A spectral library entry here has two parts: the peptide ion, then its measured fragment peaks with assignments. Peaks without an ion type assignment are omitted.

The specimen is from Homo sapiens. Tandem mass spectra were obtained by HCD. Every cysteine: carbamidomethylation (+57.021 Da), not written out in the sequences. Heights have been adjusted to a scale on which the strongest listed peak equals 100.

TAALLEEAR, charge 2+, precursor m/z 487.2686
145.097 98 a2
157.133 20 int. AL-CO
158.092 7 y1-NH3
173.092 98 b2
175.119 19 y1
185.128 9 int. AL
226.118 7 b3-H2O
229.129 5 y2-NH3
243.134 6 int. LE
244.129 64 b3
246.155 52 y2
329.218 7 a4
357.216 7 b4
375.198 25 y3
504.240 52 y4
617.324 100 y5
730.408 50 y6
801.445 74 y7
Chance of being right: 0.99

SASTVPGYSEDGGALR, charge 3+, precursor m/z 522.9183
127.087 6 int. PG-CO
131.082 40 a2
136.076 54 imm. Y
155.082 30 int. PG
159.077 35 b2
171.077 13 int. ST-H2O
175.119 27 y1
189.087 13 int. ST
217.082 9 int. SE
228.098 7 b3-H2O
271.177 9 y2-NH3
288.203 15 y2
318.145 14 int. PGY
329.146 22 b4-H2O
359.240 8 y3
405.178 7 int. PGYS
416.262 18 y4
428.215 12 b5-H2O
446.226 6 b5
473.284 100 y5
552.261 16 y11-H2O^2+
561.265 28 y11^2+
588.310 72 y6
649.247 10 int. PGYSED
699.339 10 y7-H2O
717.353 26 y7
786.372 7 y8-H2O
804.385 37 y8
967.450 14 y9
1006.462 7 y10-H2O
1024.469 24 y10
Chance of being right: 0.99

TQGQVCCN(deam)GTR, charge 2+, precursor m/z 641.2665
101.071 12 imm. Q
158.092 10 y1-NH3
175.119 32 y1
186.088 16 int. QG
230.113 77 b2
269.122 9 b3-H2O
287.135 17 b3
333.188 97 y3
415.191 10 b4
448.216 31 y4
608.242 28 y5
768.274 59 y6
867.343 44 y7
1052.423 100 y9
Chance of being right: 0.99